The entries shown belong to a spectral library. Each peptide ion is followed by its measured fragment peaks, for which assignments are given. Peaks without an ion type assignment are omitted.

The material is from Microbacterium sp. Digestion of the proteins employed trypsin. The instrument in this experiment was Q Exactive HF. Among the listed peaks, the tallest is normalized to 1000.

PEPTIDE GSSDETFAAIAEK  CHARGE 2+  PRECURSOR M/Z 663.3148
[
- 347.192  1000 (y3)
- 850.464  794 (y8)
- 749.422  746 (y7)
- 129.103  596 (y1-H2O)
- 145.061  558 (b2)
- 602.350  555 (y6)
- 147.113  499 (y1)
- 117.066  400 (a2)
- 214.082  399 (b3-H2O)
- 531.315  375 (y5)
- 203.066  353 (int(SD))
- 979.514  348 (y9)
- 460.277  331 (y4)
- 157.061  282 (int(SS-H2O))
- 120.081  276 (immonium F)
- 130.086  248 (y1-NH3)
- 276.155  246 (y2)
- 1094.537  235 (y10)
- 245.077  143 (int(DE))
- 258.145  142 (y2-H2O)
- 102.055  118 (immonium E)
- 391.196  111 (int(TFAA))
- 1181.563  110 (y11)
- 175.071  102 (int(SS))
- 217.081  96 (int(DE-CO))
- 329.109  77 (b4-H2O)
]
Probability correct: 0.99

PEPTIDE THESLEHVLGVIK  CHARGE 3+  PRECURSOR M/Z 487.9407
[
- 110.072  1000 (immonium H)
- 147.113  570 (y1)
- 129.102  546 (y1-H2O)
- 130.086  537 (y1-NH3)
- 239.114  518 (b2)
- 697.315  229 (b6)
- 260.197  219 (y2)
- 529.371  214 (y5)
- 270.181  190 (int(VLG))
- 628.438  162 (y6)
- 417.691  107 (b7 2+)
- 416.286  107 (y4)
- 368.155  97 (b3)
- 765.494  86 (y7)
- 211.119  76 (a2)
- 834.370  70 (b7)
- 550.262  68 (b5-H2O)
- 467.225  67 (b8 2+)
- 267.109  64 (int(HE))
- 221.103  62 (b2-H2O)
- 102.055  62 (immonium E)
- 568.272  60 (b5)
- 552.279  36 (b10 2+)
- 185.164  34 (int(VL-CO))
- 213.159  32 (int(VL))
- 242.187  31 (y2-H2O)
- 341.255  29 (y3-H2O)
- 369.247  29 (int(VLGV))
- 1103.540  28 (b10)
- 679.302  28 (b6-H2O)
- 455.187  26 (b4)
- 157.097  25 (int(GV))
- 669.323  24 (a6)
- 933.437  22 (b8)
- 237.135  21 (int(HV))
]
Probability correct: 0.99

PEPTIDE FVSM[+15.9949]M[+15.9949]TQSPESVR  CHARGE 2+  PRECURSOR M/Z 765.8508
[
- 219.149  1000 (a2)
- 120.081  848 (immonium F)
- 587.315  804 (y5)
- 674.346  765 (y6)
- 903.451  688 (y8)
- 1220.558  481 (y11-CH4SO)
- 1050.491  448 (y9)
- 802.405  446 (y7)
- 175.119  379 (y1)
- 235.074  359 (int(SM[+15.9949]))
- 247.144  305 (b2)
- 986.494  282 (y9-CH4SO)
- 1284.558  280 (y11)
- 361.217  243 (y3)
- 334.176  111 (b3)
- 274.187  110 (y2)
- 249.091  65 (int(M[+15.9949]T))
- 316.167  65 (b3-H2O)
- 382.108  64 (int(SM[+15.9949]M[+15.9949]))
- 1032.474  64 (y9-H2O)
- 295.079  61 (int(M[+15.9949]M[+15.9949]))
- 885.440  57 (y8-H2O)
- 463.200  52 (b4-H2O)
- 483.156  40 (int(SM[+15.9949]M[+15.9949]T))
- 1133.524  36 (y10-CH4SO)
- 377.150  35 (int(M[+15.9949]TQ))
]
Probability correct: 0.99

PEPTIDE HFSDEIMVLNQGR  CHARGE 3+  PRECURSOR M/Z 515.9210
[
- 587.327  1000 (y5)
- 474.241  781 (y4)
- 729.320  739 (b6)
- 616.237  648 (b5)
- 686.393  600 (y6)
- 110.072  462 (immonium H)
- 285.134  410 (b2)
- 120.081  383 (immonium F)
- 860.359  383 (b7)
- 175.118  375 (y1)
- 817.439  333 (y7)
- 158.092  286 (y1-NH3)
- 203.121  223 (int(MV-CO))
- 487.194  191 (b4)
- 701.326  186 (a6)
- 360.198  150 (y3)
- 257.139  146 (a2)
- 457.217  126 (y4-NH3)
- 232.140  73 (y2)
- 231.116  72 (int(MV))
- 186.087  70 (int(QG))
- 959.430  69 (b8)
- 588.238  58 (a5)
- 243.108  55 (int(NQ))
- 570.305  49 (y5-NH3)
- 711.312  43 (b6-H2O)
- 112.087  43 (immonium R-NH3)
- 228.134  42 (int(LN))
]
Probability correct: 0.99